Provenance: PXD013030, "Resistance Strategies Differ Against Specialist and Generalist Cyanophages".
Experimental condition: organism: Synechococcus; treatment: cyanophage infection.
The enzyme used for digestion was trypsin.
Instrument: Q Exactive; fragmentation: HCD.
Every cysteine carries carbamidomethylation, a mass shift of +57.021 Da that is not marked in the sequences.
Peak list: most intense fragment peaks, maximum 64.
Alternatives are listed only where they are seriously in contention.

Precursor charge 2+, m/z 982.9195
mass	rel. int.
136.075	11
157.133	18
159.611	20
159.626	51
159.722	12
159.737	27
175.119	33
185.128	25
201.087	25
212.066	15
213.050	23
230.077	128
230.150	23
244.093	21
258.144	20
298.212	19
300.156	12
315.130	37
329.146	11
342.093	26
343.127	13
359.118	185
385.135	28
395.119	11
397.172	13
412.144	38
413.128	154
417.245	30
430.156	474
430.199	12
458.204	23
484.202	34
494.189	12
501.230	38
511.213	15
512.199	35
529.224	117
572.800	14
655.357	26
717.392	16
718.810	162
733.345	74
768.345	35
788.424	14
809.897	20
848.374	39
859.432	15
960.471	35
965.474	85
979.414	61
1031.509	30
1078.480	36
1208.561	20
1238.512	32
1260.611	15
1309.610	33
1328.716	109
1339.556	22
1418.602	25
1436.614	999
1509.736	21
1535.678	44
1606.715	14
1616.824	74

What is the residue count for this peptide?
Length: 17 residues.

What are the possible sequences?
DNEAVPTCVMDSNDLER
Est. probability: 0.99

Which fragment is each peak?
1436.61 y12, 430.16 b4, 359.12 b3, 718.81 y12++, 413.13 b4-NH3, 230.08 b2, 529.22 b5, 733.35 y6, 979.41 y8, 1535.68 y13, 848.37 y7, 501.23 a5, 412.14 b4-H2O, 315.13 internal NEA, 1078.48 y9, 768.35 y13++, 512.20 b5-NH3, 175.12 y1, 1238.51 y10, 417.25 y3, 342.09 b3-NH3, 1418.60 y12-H2O, 201.09 internal EA, 458.20 internal VPTC, 213.05 b2-NH3, 1339.56 y11, 244.09 internal NE, 511.21 b5-H2O, 212.07 b2-H2O, 1606.72 y14, 300.16 internal EAV